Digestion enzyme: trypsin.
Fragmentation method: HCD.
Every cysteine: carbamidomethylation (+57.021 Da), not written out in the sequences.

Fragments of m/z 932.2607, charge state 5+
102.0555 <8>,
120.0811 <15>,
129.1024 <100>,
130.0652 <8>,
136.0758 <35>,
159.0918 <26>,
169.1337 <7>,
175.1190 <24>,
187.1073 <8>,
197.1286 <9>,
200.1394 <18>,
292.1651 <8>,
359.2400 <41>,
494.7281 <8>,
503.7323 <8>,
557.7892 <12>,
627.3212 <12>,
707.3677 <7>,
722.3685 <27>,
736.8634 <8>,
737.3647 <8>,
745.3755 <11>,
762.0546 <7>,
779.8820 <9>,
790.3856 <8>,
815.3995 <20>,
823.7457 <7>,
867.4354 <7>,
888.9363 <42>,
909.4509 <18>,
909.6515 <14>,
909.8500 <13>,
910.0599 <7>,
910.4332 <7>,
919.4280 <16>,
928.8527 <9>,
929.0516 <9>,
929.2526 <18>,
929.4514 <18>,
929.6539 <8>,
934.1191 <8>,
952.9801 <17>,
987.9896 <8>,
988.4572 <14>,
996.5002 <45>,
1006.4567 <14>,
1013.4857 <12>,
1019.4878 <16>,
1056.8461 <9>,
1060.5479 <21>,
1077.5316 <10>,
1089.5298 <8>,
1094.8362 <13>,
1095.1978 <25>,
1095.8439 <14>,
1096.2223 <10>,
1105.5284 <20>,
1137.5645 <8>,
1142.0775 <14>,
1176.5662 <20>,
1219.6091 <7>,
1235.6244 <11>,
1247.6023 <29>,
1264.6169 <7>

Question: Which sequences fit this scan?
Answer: DVRQQYESVAAKNLQEAEEWYKSKFADLSEAANRNNDALR
Match probability: 99%

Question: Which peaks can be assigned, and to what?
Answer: 102.0555 [Imm-E] | 120.0811 [Imm-F] | 136.0758 [Imm-Y] | 159.0918 [Imm-W] | 175.1190 [y1] | 187.1073 [a2] | 200.1394 [int AK] | 292.1651 [int YK] | 359.2400 [y3] | 494.7281 [b8-H2O++] | 503.7323 [b8++] | 557.7892 [y10++] | 627.3212 [b5] | 707.3677 [y19+++] | 722.3685 [y13++] | 736.8634 [b13-NH3++] | 737.3647 [b13-NH3++ isotope] | 745.3755 [b13++] | 779.8820 [y14++] | 790.3856 [b6] | 815.3995 [y15++] | 823.7457 [y21+++] | 888.9363 [y16++] | 919.4280 [b7] | 928.8527 [precursor-NH3^5] | 929.0516 [precursor-NH3^5 isotope] | 929.2526 [precursor-NH3^5 2nd isotope] | 929.4514 [precursor-NH3^5 3rd isotope] | 952.9801 [y17++] | 987.9896 [y18-NH3++] | 988.4572 [b8-H2O] | 996.5002 [y18++] | 1006.4567 [b8] | 1056.8461 [y27+++] | 1060.5479 [y19++] | 1077.5316 [a9] | 1105.5284 [b9] | 1137.5645 [y29+++] | 1142.0775 [y20++] | 1176.5662 [b10] | 1219.6091 [a11] | 1247.6023 [b11]

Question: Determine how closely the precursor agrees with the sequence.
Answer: The calculated value is m/z 932.2591, and the resulting error is +1.7 ppm.

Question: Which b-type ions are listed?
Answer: b5, b6, b7, b8, b9, b10, b11 and b13.

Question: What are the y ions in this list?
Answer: y1, y3, y10, y13, y14, y15, y16, y17, y18, y19, y20, y21, y27 and y29.